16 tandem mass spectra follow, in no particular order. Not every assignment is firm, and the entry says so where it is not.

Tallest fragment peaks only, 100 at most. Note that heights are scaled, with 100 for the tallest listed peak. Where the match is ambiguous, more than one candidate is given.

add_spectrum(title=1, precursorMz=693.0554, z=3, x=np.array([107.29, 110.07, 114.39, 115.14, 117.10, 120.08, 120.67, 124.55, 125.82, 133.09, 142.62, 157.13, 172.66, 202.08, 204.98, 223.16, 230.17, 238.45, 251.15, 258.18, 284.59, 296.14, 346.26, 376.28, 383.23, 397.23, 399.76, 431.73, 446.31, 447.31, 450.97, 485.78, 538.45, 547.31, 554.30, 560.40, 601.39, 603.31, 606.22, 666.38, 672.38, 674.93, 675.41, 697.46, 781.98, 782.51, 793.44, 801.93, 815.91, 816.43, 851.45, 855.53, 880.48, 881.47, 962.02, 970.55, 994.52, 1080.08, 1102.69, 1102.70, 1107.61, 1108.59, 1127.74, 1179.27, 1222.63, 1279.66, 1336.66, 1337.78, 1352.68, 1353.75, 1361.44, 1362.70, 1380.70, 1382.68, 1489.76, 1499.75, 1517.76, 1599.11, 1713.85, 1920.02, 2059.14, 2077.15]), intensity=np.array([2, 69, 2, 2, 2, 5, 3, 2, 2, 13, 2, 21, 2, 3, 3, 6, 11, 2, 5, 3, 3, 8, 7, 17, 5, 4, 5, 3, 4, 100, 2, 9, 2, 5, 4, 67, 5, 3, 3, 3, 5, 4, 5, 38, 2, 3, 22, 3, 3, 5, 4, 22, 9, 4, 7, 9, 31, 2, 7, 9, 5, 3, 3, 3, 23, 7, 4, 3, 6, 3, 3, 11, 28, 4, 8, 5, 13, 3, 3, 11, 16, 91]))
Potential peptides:
1. (tmt)-VW(diox)FVSNIDGTHIAK(tmt) (prob. 90%)
Monoisotopic mass: 2076.1410 Da
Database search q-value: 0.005
Peak identities: 447.31 y2, 2077.15 precursor, 110.07 imm(H), 560.40 y3, 697.46 y4, 994.52 b6, 1380.70 b10, 1222.63 b8, 855.53 y6, 793.44 b4, 376.28 y1, 1517.76 b11, 1362.70 b10-18, 230.17 tag ion, 970.55 y7, 485.78 y7^2, 880.48 b5, 296.14 internal GTH, 1489.76 a11, 1279.66 b9, 223.16 internal HI-28, 547.31 b2, 251.15 internal HI, 120.08 imm(F), 1107.61 b7, 1499.75 b11-18, 399.76 y5^2, 851.45 b13^2, 202.08 internal SN, 666.38 a3

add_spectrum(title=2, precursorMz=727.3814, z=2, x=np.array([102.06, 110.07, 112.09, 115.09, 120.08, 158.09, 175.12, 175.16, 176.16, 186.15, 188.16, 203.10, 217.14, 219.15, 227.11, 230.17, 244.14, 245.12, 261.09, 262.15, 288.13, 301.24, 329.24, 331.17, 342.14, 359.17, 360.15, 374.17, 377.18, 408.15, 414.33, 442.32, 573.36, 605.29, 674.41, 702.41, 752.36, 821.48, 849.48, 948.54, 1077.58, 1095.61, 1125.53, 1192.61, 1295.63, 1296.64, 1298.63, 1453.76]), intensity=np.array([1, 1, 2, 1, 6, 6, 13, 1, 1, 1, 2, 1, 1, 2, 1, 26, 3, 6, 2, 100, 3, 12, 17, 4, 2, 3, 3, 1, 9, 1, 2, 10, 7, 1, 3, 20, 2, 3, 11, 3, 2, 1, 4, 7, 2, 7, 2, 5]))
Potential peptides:
1. (tmt)-VLMEFVEN(deam)SR (prob. 99%)
Monoisotopic mass: 1452.7486 Da
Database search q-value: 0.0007
Protein's organism: Mus musculus
Peak identities: 262.15 y2, 230.17 tag ion, 702.41 b4, 329.24 b1, 175.12 y1, 301.24 a1, 849.48 b5, 442.32 b2, 377.18 y3, 573.36 b3, 1192.61 b8, 158.09 y1-17, 245.12 y2-17, 120.08 imm(F), 1453.76 precursor, 1125.53 y9, 360.15 y3-17, 674.41 a4, 948.54 b6, 821.48 a5, 359.17 y3-18, 244.14 y2-18, 112.09 imm(R-17), 752.36 y6, 1077.58 b7, 414.33 a2, 261.09 internal ME, 374.17 internal LME, 102.06 imm(E), 605.29 y5

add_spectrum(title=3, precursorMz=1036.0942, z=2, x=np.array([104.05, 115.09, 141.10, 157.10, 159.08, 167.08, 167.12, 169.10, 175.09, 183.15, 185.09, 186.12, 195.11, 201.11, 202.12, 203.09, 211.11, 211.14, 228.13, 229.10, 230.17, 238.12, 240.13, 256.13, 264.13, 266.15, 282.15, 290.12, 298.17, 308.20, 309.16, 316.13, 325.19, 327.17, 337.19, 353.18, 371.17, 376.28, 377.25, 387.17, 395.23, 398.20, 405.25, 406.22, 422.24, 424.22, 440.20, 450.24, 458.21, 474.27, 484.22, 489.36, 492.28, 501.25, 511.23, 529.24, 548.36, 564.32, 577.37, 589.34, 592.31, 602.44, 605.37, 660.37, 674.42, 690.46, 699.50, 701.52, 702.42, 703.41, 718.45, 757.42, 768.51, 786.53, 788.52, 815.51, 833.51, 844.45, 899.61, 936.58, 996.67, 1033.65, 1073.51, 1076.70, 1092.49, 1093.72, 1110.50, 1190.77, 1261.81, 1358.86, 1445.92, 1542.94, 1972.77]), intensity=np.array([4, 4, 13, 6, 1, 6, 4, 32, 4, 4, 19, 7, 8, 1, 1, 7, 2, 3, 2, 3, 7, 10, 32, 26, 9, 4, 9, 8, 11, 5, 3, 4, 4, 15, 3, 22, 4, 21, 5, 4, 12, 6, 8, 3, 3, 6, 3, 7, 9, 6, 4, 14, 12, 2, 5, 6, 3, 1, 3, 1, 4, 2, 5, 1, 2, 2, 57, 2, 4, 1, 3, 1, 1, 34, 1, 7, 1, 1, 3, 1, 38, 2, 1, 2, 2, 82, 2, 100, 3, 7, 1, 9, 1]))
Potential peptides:
1. MASPAAPSPAPPPISPIIK(tmt) (prob. 99%)
Monoisotopic mass: 2070.1750 Da
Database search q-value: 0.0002
Protein's organism: Mus musculus
Peak identities: 1190.77 y9, 1093.72 y8, 699.50 y4, 996.67 y7, 786.53 y5, 240.13 internal PAA, 169.10 internal PA, 256.13 internal ASP, 353.18 internal APSP, 376.28 y1, 185.09 internal SP, 327.17 internal ASPA, 489.36 y2, 141.10 internal PA-28, 395.23 internal PPIS, 492.28 internal PPPIS, 298.17 internal PIS, 238.12 internal ASP-18, 282.15 internal PSP, 458.21 b5, 1542.94 y13, 264.13 internal PSP-18, 195.11 internal PP, 405.25 internal PPPI, 290.12 b3, 230.17 tag ion, 203.09 b2, 450.24 internal PSPAP, 1358.86 y11, 424.22 internal PAAPS, 157.10 internal SP-28, 529.24 b6, 167.08 internal SP-18, 308.20 internal PPI, 511.23 b6-18, 605.37 internal PPISPI, 167.12 internal PP-28, 387.17 b4, 266.15 internal PAP, 183.15 internal PI-28, 175.09 a2, 104.05 imm(M), 899.61 y6, 1261.81 y10, 440.20 b5-18, 337.19 internal PAAP, 211.14 internal PI, 501.25 a6, 1076.70 y8-17, 589.34 internal PPPISP, 159.08 internal AS

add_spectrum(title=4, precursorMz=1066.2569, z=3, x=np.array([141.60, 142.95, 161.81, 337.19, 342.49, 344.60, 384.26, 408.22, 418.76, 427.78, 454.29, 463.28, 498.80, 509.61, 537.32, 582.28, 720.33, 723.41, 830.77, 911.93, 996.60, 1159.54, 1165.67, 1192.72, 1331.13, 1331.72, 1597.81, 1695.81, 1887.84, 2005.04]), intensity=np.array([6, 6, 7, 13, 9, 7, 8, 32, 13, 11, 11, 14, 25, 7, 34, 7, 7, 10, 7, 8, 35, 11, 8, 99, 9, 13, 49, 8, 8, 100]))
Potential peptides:
1. (tmt)-KPAAGLSAAPVPPAAAPLLDFSSDSVPPAPR (prob. 50%)
2. K(tmt)PAAGLSAAPVPPAAAPLLDFSSDSVPPAPR (prob. 10%)
Peak identities (top candidate): 2005.04 y20, 1192.72 b11, 1597.81 y15, 996.60 b9, 537.32 y5, 408.22 internal PPAAA, 498.80 b9^2, 463.28 b8^2, 418.76 b7-18^2, 454.29 b8-18^2, 723.41 y7, 384.26 b6^2

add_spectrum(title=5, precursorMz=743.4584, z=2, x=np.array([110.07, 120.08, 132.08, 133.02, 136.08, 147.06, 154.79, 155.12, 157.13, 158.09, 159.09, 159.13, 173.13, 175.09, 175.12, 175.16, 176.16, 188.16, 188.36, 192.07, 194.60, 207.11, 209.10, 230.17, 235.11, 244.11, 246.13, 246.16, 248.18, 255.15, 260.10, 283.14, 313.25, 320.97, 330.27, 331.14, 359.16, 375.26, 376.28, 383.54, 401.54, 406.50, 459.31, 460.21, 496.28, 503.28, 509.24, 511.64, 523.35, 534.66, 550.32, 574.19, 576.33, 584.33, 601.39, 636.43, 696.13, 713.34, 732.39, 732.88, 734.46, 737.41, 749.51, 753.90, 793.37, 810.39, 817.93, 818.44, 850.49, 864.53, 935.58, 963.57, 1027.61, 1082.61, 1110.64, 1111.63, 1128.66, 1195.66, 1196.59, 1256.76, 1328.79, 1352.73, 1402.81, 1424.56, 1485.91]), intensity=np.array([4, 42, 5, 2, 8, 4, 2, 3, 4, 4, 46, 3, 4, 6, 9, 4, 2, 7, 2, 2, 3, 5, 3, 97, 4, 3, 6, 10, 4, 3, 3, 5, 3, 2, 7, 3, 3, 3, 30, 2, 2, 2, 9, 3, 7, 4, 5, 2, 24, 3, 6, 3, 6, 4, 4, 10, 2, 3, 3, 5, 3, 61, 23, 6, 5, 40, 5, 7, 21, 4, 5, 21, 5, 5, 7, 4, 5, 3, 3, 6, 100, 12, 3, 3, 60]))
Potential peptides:
1. K(tmt)TYDLLFK(tmt) (prob. 80%)
2. (tmt)-KTYDLLFK(tmt) (prob. 15%)
Protein's organism: Mus musculus
Peak identities (top candidate): 230.17 tag ion, 737.41 b4, 1485.91 precursor, 120.08 imm(F), 376.28 y1, 523.35 y2, 749.51 y4, 850.49 b5, 963.57 b6, 636.43 y3, 459.31 b2, 136.08 imm(Y), 1110.64 b7, 330.27 a1, 1027.61 y6, 1128.66 y7, 935.58 a6, 864.53 y5, 1111.63 y7-17, 734.46 precursor-18^2, 375.26 y4^2

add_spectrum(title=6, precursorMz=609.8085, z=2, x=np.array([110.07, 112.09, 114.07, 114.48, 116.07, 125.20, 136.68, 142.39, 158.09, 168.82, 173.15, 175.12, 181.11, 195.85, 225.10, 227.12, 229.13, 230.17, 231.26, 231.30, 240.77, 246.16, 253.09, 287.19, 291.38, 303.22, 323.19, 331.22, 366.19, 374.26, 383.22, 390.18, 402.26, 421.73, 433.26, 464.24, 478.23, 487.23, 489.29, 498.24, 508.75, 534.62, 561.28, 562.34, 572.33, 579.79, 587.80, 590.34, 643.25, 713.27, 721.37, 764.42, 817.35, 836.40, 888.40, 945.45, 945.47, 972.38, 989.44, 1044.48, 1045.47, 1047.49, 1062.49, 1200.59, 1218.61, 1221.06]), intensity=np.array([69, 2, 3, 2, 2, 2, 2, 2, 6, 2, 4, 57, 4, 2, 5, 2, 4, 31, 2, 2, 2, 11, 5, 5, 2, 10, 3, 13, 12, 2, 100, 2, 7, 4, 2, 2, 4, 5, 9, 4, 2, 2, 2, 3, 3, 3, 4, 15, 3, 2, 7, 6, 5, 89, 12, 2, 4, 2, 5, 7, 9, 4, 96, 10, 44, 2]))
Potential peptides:
1. (tmt)-TASTMDHAR (prob. 99%)
Monoisotopic mass: 1217.6026 Da
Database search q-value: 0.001
Protein's organism: Mus musculus
Specificity: one end was not made by the enzyme
Peak identities: 383.22 y3, 836.40 b6, 110.07 imm(H), 175.12 y1, 1218.61 precursor, 230.17 tag ion, 590.34 b4, 331.22 b1, 366.19 y3-17, 888.40 y8, 246.16 y2, 303.22 a1, 489.29 b3, 402.26 b2, 721.37 b5, 158.09 y1-17, 487.23 b7^2, 253.09 internal DH, 225.10 internal DH-28, 498.24 y4, 229.13 y2-17, 478.23 b7-18^2, 562.34 a4, 572.33 b4-18, 374.26 a2, 112.09 imm(R-17)

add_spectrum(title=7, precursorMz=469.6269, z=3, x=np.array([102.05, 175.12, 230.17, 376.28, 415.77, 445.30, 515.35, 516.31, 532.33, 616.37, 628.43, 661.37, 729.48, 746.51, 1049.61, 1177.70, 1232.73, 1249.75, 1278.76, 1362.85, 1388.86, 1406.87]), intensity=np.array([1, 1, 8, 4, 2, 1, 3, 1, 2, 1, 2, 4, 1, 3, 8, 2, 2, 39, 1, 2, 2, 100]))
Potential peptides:
1. (tmt)-KSSETLRK(tmt) (prob. 70%)
2. K(tmt)SSETLRK(tmt) (prob. 10%)
Peak identities (top candidate): 1406.87 precursor, 230.17 tag ion, 1049.61 y7, 661.37 b4, 376.28 y1, 515.35 y2-17, 746.51 y4, 532.33 b3, 628.43 y3-17, 729.48 y4-17, 102.05 imm(E), 516.31 b7^2, 445.30 b2

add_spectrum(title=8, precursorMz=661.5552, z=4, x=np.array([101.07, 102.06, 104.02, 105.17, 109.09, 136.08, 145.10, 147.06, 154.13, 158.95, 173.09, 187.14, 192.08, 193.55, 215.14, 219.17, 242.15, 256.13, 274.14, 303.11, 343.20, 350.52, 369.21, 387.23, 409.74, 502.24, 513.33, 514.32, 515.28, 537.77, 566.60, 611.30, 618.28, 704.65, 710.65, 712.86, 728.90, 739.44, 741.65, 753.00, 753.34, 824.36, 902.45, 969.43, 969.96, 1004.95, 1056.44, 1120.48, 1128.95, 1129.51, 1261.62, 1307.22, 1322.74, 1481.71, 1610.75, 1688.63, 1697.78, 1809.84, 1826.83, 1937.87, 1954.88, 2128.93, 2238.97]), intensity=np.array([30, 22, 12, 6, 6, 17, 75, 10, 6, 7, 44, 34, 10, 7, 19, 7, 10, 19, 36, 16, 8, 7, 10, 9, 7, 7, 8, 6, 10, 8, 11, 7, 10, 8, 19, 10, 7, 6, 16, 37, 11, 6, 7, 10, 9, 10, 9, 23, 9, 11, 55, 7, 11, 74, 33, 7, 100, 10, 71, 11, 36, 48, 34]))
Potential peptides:
1. TATLQC(pam)QESEGYPRPHYSWYR (prob. 99%)
Monoisotopic mass: 2642.1972 Da
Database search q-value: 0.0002
Protein's organism: Mus musculus
Peak identities: 1697.78 y13, 145.10 a2, 1481.71 y11, 1826.83 y14, 1261.62 y9, 2128.93 y16, 173.09 b2, 753.00 y17^3, 1954.88 y15, 274.14 b3, 2238.97 y17-18, 187.14 internal TL-28, 1610.75 y12, 101.07 imm(Q), 1120.48 y17-17^2, 102.06 imm(E), 256.13 b3-18, 215.14 internal TL, 136.08 imm(Y), 303.11 internal QC(pam), 566.60 y13^3, 1937.87 y15-17, 969.43 y15-17^2, 515.28 b5, 242.15 internal LQ, 369.21 b4-18, 387.23 b4, 343.20 internal TLQ, 611.30 y4

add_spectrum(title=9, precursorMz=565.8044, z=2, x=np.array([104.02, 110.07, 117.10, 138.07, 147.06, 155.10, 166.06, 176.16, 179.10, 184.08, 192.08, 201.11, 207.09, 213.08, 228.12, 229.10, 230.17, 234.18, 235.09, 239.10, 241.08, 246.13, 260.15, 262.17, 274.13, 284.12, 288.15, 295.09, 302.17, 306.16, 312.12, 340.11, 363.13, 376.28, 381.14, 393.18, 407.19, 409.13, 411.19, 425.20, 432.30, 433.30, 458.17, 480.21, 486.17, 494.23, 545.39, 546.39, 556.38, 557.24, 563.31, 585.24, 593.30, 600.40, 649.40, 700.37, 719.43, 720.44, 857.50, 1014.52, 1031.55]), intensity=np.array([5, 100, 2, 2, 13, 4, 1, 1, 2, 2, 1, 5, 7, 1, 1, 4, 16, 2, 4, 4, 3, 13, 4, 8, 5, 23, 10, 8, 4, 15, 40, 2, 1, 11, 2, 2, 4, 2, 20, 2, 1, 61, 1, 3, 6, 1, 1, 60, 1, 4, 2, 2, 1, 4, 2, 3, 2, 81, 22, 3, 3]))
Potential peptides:
1. VC(pam)HC(pam)LGK(tmt) (prob. 99%)
Monoisotopic mass: 1129.5939 Da
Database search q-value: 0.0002
Protein's organism: Mus musculus
Peak identities: 110.07 imm(H), 720.44 y4, 433.30 y2, 546.39 y3, 312.12 internal C(pam)H, 284.12 internal C(pam)H-28, 857.50 y5, 411.19 b3, 230.17 tag ion, 246.13 a2, 376.28 y1, 486.17 internal C(pam)HC(pam), 274.13 b2, 557.24 a4, 1014.52 y6-17, 1031.55 y6, 585.24 b4, 425.20 internal HC(pam)L, 393.18 b3-18

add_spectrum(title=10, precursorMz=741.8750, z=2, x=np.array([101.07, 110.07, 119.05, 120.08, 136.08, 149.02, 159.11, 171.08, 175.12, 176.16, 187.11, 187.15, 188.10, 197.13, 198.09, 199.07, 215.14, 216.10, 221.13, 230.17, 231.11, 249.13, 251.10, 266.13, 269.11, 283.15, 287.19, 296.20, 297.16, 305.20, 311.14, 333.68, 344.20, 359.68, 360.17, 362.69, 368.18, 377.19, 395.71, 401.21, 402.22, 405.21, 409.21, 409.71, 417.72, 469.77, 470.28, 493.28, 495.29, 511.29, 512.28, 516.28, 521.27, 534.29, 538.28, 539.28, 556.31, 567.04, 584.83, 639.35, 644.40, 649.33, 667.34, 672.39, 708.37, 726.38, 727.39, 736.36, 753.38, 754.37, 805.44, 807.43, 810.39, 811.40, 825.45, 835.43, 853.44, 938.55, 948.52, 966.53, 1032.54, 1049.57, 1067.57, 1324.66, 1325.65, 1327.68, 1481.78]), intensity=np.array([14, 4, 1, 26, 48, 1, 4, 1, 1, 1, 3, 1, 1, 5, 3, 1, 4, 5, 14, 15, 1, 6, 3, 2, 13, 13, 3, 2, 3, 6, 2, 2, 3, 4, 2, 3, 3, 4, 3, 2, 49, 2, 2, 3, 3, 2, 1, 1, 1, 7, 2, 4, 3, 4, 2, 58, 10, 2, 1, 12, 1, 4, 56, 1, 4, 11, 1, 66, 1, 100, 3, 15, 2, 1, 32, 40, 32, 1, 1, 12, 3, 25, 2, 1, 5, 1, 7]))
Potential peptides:
1. (tmt)-GN(deam)HQSVLTFYS (prob. 99%)
Monoisotopic mass: 1481.7353 Da
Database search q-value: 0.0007
Protein's organism: Mus musculus
Peak identities: 754.37 b5, 736.36 b5-18, 539.28 b3, 667.34 b4, 402.22 b2, 136.08 imm(Y), 835.43 b6-18, 825.45 a6, 853.44 b6, 120.08 imm(F), 1049.57 b8-18, 230.17 tag ion, 101.07 imm(Q), 221.13 internal TF-28, 283.15 internal FY-28, 269.11 y2, 966.53 b7, 639.35 a4, 726.38 a5, 511.29 a3, 249.13 internal TF, 197.13 internal LT-18, 216.10 internal QS, 215.14 internal LT, 534.29 b8^2, 159.11 internal SV-28, 110.07 imm(H), 649.33 b4-18, 198.09 internal QS-18, 287.19 b1, 251.10 y2-18, 521.27 b3-18, 187.11 internal SV, 311.14 internal FY, 266.13 internal HQ, 187.15 internal LT-28, 188.10 internal QS-28, 948.52 b7-18, 231.11 internal TF-18

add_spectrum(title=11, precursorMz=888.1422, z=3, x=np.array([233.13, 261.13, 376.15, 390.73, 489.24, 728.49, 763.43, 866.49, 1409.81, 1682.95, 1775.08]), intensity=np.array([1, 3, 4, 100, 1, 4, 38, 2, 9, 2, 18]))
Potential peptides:
1. M(ox)LDLYSQISSVPIGYNHPALAK(tmt) (prob. 90%)
Monoisotopic mass: 2661.4039 Da
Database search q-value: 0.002
Protein's organism: Mus musculus
Peak identities: 1409.81 y11, 728.49 y5, 376.15 b3, 261.13 b2, 1682.95 y14, 233.13 a2, 489.24 b4

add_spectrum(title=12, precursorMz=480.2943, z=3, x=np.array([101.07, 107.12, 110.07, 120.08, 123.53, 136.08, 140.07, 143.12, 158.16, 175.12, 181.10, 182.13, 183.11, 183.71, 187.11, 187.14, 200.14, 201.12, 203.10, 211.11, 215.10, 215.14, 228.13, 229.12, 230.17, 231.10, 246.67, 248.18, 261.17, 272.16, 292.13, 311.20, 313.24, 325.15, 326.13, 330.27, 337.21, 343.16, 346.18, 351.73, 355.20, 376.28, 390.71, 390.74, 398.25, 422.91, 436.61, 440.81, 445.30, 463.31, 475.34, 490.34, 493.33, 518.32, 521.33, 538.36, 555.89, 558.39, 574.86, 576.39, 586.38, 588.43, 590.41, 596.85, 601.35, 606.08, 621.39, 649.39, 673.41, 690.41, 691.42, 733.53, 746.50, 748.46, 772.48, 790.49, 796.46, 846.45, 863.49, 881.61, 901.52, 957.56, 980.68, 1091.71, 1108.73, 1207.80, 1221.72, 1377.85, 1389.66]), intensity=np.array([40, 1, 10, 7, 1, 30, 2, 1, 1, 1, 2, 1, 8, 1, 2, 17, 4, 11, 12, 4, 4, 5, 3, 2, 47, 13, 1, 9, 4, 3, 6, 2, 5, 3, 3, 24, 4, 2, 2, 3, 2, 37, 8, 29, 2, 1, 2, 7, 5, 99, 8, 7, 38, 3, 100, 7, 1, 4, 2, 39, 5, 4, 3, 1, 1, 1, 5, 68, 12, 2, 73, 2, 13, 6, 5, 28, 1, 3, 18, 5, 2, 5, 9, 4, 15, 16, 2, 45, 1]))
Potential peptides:
1. K(tmt)YQVDLSK(tmt) (prob. 80%)
2. (tmt)-KYQVDLSK(tmt) (prob. 10%)
Protein's organism: Mus musculus
Peak identities (top candidate): 521.33 b2, 463.31 y2, 691.42 y4, 649.39 b3, 230.17 tag ion, 101.07 imm(Q), 576.39 y3, 493.33 a2, 376.28 y1, 136.08 imm(Y), 790.49 y5, 330.27 a1, 863.49 b5, 673.41 y4-18, 201.12 internal LS, 183.11 internal LS-18, 292.13 internal YQ, 748.46 b4, 445.30 y2-18, 621.39 a3, 772.48 y5-18, 337.21 y4-18^2, 215.10 internal VD, 200.14 internal QV-28, 558.39 y3-18, 261.17 b2^2, 228.13 internal QV, 229.12 internal DL, 187.11 internal VD-28, 901.52 y6-17

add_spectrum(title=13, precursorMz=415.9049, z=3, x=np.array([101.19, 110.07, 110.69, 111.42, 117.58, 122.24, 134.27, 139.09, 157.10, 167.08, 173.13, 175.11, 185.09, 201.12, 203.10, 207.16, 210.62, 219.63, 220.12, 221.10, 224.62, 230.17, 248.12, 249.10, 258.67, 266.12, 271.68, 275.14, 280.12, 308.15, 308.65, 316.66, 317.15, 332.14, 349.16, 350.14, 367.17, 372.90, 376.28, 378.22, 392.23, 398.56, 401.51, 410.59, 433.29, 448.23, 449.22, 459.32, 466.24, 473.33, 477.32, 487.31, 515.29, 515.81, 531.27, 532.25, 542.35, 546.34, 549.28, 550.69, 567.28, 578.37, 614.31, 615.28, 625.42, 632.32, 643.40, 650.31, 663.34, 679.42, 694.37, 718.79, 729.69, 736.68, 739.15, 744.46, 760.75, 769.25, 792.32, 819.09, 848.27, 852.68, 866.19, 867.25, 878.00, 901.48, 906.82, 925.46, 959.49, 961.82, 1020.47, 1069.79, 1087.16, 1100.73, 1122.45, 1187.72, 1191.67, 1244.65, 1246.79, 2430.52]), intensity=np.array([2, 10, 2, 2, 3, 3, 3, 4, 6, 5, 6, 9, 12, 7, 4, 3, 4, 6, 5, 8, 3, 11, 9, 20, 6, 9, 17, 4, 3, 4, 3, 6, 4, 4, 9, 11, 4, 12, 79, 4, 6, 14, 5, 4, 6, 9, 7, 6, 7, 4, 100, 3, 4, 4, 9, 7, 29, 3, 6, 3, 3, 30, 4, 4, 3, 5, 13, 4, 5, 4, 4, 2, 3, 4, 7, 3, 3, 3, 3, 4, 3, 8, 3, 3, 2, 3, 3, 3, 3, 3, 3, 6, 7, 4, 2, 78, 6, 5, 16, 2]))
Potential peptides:
1. QHTVTTTTK(tmt) (prob. 99%)
Monoisotopic mass: 1244.6928 Da
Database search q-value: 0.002
Protein's organism: Mus musculus
Peak identities: 477.32 y2, 376.28 y1, 578.37 y3, 249.10 b2-17, 185.09 internal TT-18, 350.14 b3-17, 110.07 imm(H), 248.12 b2-18, 266.12 b2, 175.11 internal TT-28, 349.16 b3-18, 448.23 b4-18, 201.12 internal TV, 449.22 b4-17, 466.24 b4, 549.28 b5-18, 459.32 y2-18, 173.13 internal TV-28, 203.10 internal TT, 679.42 y4, 650.31 b6-18, 367.17 b3, 275.14 b5-18^2, 567.28 b5, 224.62 b4-18^2

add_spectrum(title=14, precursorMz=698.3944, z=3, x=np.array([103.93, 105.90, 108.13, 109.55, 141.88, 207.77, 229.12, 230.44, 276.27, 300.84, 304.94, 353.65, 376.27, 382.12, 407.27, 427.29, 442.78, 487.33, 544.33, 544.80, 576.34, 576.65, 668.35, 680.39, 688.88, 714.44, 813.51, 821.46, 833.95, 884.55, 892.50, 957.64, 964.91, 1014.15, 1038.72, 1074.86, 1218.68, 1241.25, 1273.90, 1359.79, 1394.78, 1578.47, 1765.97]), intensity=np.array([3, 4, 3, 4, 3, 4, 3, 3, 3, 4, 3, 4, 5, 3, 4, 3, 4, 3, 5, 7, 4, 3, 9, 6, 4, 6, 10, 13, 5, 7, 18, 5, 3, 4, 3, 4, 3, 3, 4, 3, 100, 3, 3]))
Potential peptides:
1. K(tmt)ADIGVAM(ox)GIAGSDVSK(tmt) (prob. 70%)
2. (tmt)-KADIGVAM(ox)GIAGSDVSK(tmt) (prob. 25%)
Protein's organism: Mus musculus
Peak identities (top candidate): 892.50 y7, 821.46 y6, 813.51 b6, 884.55 b7, 544.80 b9^2, 714.44 b5, 544.33 b3, 442.78 b7^2

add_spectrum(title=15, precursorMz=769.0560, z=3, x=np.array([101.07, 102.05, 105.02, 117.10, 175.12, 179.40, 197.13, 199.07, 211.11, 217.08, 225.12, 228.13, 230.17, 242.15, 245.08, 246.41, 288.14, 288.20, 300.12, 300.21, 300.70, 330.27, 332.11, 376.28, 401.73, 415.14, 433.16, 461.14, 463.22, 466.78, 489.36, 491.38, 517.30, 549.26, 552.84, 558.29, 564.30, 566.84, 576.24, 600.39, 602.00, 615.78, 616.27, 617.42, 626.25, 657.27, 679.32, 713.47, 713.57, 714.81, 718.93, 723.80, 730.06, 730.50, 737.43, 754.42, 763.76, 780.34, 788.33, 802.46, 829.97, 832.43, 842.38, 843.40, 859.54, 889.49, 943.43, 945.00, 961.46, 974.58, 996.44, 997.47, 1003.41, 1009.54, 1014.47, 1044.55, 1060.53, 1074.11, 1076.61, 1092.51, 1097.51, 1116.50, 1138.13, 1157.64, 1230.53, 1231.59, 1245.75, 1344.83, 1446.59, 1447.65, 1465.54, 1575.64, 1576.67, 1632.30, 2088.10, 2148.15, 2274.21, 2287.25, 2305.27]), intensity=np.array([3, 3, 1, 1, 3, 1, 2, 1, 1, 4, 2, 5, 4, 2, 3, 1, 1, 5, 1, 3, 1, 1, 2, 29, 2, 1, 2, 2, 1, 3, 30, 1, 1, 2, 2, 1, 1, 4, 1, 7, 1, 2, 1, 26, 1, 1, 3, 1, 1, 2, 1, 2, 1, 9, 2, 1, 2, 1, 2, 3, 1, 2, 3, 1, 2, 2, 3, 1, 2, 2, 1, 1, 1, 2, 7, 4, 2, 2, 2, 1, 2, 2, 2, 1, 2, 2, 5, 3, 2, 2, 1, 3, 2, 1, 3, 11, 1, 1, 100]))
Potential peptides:
1. VQAQHDYTATDTDELQLK(tmt) (prob. 99%)
Monoisotopic mass: 2304.1437 Da
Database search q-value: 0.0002
Protein's organism: Mus musculus
Peak identities: 489.36 y2, 376.28 y1, 617.42 y3, 730.50 y4, 1014.47 b9, 600.39 y3-17, 228.13 b2, 230.17 tag ion, 943.43 b8, 842.38 b7, 679.32 b6, 1575.64 b14, 101.07 imm(Q), 102.05 imm(E), 1230.53 b11, 859.54 y5, 788.33 b14^2, 615.78 b11^2, 1097.51 b10-18, 1446.59 b13, 332.11 internal DTD, 714.81 b13-18^2, 723.80 b13^2, 433.16 internal TDTD, 974.58 y6, 549.26 b10-18^2, 564.30 b5, 996.44 b9-18, 211.11 b2-17, 463.22 b8-18^2, 713.47 y4-17, 300.70 y3-17^2

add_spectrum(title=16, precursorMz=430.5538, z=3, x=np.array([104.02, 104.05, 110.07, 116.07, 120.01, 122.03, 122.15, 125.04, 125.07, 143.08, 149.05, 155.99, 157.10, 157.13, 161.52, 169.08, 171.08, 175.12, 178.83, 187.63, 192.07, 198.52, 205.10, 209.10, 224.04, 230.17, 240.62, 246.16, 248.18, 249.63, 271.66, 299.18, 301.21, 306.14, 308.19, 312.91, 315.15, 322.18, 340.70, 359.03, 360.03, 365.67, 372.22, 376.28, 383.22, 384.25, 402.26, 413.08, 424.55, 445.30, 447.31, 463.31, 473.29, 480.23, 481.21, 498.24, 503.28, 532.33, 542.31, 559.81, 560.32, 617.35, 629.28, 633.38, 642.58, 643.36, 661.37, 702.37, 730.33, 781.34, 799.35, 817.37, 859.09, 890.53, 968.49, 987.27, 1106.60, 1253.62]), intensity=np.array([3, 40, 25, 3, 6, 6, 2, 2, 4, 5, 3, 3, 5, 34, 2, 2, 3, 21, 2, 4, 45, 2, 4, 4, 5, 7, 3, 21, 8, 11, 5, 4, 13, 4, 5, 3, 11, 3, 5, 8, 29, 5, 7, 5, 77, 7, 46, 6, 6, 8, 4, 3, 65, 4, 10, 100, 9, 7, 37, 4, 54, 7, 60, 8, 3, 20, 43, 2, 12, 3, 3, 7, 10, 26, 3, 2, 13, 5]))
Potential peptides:
1. (tmt)-ATASTMDHAR (prob. 99%)
Monoisotopic mass: 1288.6397 Da
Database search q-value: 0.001
Protein's organism: Mus musculus
Specificity: one end was not made by the enzyme
Peak identities: 498.24 y4, 383.22 y3, 473.29 b3, 629.28 y5, 560.32 b4, 402.26 b2, 661.37 b5, 104.05 imm(M), 542.31 b4-18, 110.07 imm(H), 246.16 y2, 175.12 y1, 643.36 b5-18, 301.21 b1, 730.33 y6, 249.63 y4^2, 315.15 y5^2, 481.21 y4-17, 445.30 a3, 633.38 a5, 384.25 b2-18, 817.37 y7, 230.17 tag ion, 532.33 a4, 424.55 precursor-18^3, 365.67 y6^2, 306.14 y5-18^2, 480.23 y4-18, 209.10 internal HA, 799.35 y7-18, 240.62 y4-18^2

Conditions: The sample derives from Mus musculus. For digestion, trypsin was used. Note that the instrument was LTQ Orbitrap Velos. The peak lists were processed by MaxQuant, which moves fragments of known charge to their 1+ m/z.